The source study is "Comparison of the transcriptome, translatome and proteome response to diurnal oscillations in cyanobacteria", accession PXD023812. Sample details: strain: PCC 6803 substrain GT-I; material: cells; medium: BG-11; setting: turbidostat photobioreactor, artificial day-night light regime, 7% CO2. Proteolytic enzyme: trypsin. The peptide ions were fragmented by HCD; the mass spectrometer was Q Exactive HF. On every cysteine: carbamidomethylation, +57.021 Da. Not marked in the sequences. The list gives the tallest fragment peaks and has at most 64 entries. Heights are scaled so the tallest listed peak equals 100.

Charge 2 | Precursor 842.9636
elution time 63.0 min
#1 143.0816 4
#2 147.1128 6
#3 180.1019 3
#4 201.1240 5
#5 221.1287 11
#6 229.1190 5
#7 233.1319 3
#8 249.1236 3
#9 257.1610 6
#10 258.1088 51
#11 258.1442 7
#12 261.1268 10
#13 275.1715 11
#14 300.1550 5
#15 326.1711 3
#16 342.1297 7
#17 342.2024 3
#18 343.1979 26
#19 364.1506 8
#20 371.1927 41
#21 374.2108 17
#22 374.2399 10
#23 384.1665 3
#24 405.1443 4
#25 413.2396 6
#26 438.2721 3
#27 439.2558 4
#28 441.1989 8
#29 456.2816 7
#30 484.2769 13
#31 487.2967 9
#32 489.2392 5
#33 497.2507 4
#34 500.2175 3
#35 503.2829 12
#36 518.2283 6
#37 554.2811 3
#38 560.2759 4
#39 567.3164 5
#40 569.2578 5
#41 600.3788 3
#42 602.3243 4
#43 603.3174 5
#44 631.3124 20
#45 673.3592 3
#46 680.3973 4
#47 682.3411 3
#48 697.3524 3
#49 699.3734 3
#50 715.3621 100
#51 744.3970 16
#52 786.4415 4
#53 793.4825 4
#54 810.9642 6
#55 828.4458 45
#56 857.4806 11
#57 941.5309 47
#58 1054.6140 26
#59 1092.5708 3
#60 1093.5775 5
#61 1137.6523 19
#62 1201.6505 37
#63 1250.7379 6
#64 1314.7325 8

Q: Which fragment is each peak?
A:
mz,ion
147.11,y(1)
275.17,y(2)
374.24,y(3)
503.28,y(4)
715.36,y(6)
828.45,y(7)
941.53,y(8)
1054.61,y(9)
1201.65,y(10)
1314.73,y(11)
143.08,b(2)
258.11,b(3)
371.19,b(4)
484.28,b(5)
631.31,b(6)
744.40,b(7)
857.48,b(8)
257.16,y(2)-H2O
258.14,y(2)-NH3
697.35,y(6)-H2O
1137.65,y(10)-CH4SO
1250.74,y(11)-CH4SO
567.32,b(6)-CH4SO
680.40,b(7)-CH4SO
793.48,b(8)-CH4SO
343.20,a(4)
456.28,a(5)
603.32,a(6)
810.96,precursor-CH4SO^2+
201.12,internal-DL-CO
229.12,internal-DL
233.13,internal-IM[Oxidation]-CO
261.13,internal-IM[Oxidation]
300.16,internal-ADL
326.17,internal-LPD
342.13,internal-PDE
342.20,internal-DLI
374.21,internal-LIM[Oxidation]
413.24,internal-ADLI
439.26,internal-LLPD
441.20,internal-PDEV
487.30,internal-LIM[Oxidation]I
489.24,internal-DLIM[Oxidation]
569.26,internal-PDEVQ

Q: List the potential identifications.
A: AADLIM[Oxidation]ILLPDEVQK (prob. 0.99)

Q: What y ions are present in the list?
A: y1, y2, y3, y4, y6, y7, y8, y9, y10 and y11.

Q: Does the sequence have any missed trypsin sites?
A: No site was missed.